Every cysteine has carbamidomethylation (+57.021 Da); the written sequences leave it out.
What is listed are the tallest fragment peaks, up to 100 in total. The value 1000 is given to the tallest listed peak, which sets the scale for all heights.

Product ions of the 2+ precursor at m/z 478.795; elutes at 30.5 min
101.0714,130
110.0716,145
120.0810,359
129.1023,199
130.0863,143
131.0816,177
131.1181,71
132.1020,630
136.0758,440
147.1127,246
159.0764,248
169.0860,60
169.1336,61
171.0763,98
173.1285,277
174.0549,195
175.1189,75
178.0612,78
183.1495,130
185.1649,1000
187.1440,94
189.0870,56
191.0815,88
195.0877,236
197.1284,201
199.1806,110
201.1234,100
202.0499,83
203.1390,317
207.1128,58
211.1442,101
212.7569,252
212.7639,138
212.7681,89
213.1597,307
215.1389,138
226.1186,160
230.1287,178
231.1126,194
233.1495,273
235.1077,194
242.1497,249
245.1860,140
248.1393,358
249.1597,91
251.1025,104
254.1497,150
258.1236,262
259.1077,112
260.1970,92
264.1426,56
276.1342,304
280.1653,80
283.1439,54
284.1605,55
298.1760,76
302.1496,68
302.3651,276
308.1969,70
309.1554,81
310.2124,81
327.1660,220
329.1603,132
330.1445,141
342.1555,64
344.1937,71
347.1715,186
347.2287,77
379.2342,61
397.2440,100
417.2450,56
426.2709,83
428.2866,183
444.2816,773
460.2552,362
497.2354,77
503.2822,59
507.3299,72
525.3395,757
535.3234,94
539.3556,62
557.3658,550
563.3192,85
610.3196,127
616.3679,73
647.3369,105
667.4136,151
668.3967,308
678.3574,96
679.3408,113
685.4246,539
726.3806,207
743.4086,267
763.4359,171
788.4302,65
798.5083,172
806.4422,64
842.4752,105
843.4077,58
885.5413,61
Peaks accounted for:
  147.1127 y1 +K
  260.1970 y2 +L
  347.2287 y3 +S
  444.2816 y4 +P
  557.3658 y5 +L
  685.4246 y6 +Q
  798.5083 y7 +I
  885.5413 y8 +S
  159.0764 b2 +AS
  129.1023 y1-H2O
  130.0863 y1-NH3
  426.2709 y4-H2O
  539.3556 y5-H2O
  667.4136 y6-H2O
  668.3967 y6-NH3
  254.1497 b3-H2O
  131.0816 a2
  280.1653 int(LPS-H2O)
  298.1760 int(LPS)
  101.0714 imm(Q)
Suggested sequence: ASIQLPSLK
ID confidence: high
Modified residues: none
Formula: C43H77N11O13
Neutral mass: 955.575 Da

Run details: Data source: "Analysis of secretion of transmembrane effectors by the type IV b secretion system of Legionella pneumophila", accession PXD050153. Taxon: Legionella pneumophila. The enzyme used for digestion was trypsin. Instrument = Q Exactive; fragmentation = HCD.